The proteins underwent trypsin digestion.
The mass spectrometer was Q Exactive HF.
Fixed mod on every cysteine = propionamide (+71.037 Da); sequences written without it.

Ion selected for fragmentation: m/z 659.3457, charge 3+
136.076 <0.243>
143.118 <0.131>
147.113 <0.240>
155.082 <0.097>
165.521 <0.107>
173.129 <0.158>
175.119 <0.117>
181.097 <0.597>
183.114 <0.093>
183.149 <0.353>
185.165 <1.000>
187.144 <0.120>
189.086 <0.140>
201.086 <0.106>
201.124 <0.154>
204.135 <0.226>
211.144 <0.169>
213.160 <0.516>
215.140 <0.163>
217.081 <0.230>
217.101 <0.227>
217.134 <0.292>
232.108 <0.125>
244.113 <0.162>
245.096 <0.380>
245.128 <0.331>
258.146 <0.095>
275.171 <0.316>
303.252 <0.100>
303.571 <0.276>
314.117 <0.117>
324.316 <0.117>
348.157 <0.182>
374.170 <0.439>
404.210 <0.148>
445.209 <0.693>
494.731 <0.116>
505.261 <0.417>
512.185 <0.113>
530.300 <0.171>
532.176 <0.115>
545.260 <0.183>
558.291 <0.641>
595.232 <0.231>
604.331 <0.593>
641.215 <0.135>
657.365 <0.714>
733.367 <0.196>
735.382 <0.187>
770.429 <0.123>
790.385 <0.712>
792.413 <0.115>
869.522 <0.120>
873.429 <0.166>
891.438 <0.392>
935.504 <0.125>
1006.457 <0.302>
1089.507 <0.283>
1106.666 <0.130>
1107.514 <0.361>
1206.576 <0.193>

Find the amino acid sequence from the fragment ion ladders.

A neutral mass of 1975.015 Da follows from the precursor at m/z 659.3457 with charge 3+.

Starting from water plus a proton (19.018), the y series reads from the C-terminus:
y1 147.113: +128.095 = K
y2 204.135: +57.022 = G
y3 275.171: +71.036 = A
y4 404.210: +129.039 = E
y5 505.261: +101.051 = T
y6 604.331: +99.070 = V
y7 733.367: +129.036 = E
y8 790.385: +57.018 = G
y9 891.438: +101.053 = T
y10 1006.457: +115.019 = D
y11 1107.514: +101.057 = T
y12 1206.576: +99.062 = V
Last y ion to MH+: 769.45 = an unassigned stretch

With a proton (1.007) as the starting point, the b ladder from the N-terminus reads:
b2 213.160: +212.153 = a mass that would fit L/I + V
b ion 657.365: +444.205 = an unassigned stretch
b ion 869.522: +212.157 = a mass that would fit L/I + V

From b 657.365, y 1206.576 and the neutral mass: 113.09 = L/I

The steps fix (212.153 Da)(444.205 Da)LVTDTGEVTEAGK, where a mass stands for residues that they leave open. Leu and Ile weigh the same, so both are written L.

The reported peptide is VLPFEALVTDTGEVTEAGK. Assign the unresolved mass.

212.153 Da is VL, whose residues add up to 212.152.
444.205 Da is PFEA, whose residues add up to 444.201.
The whole peptide comes to 1975.015 Da, against 1975.015 measured.

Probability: 0.99
Interpreted peaks: y1 at 147.113, internal-VT-CO at 173.129, internal-VT-H2O at 183.114, internal-LP-CO at 183.149, a2 at 185.165, internal-TD-CO at 189.086, internal-EA at 201.086, internal-VT at 201.124, y2 at 204.135, internal-LP at 211.144, b2 at 213.160, internal-TD at 217.081, internal-PF-CO at 217.134, internal-PF at 245.128, y3-NH3 at 258.146, y3 at 275.171, internal-FEA at 348.157, internal-PFE at 374.170, y4 at 404.210, internal-PFEA at 445.209, y10-H2O^2 at 494.731, y5 at 505.261, y11-H2O^2 at 545.260, internal-PFEAL at 558.291, y6 at 604.331, b6 at 657.365, y7 at 733.367, y8 at 790.385, b8 at 869.522, y9-H2O at 873.429, y9 at 891.438, y10 at 1006.457, y11-H2O at 1089.507, y11 at 1107.514, y12 at 1206.576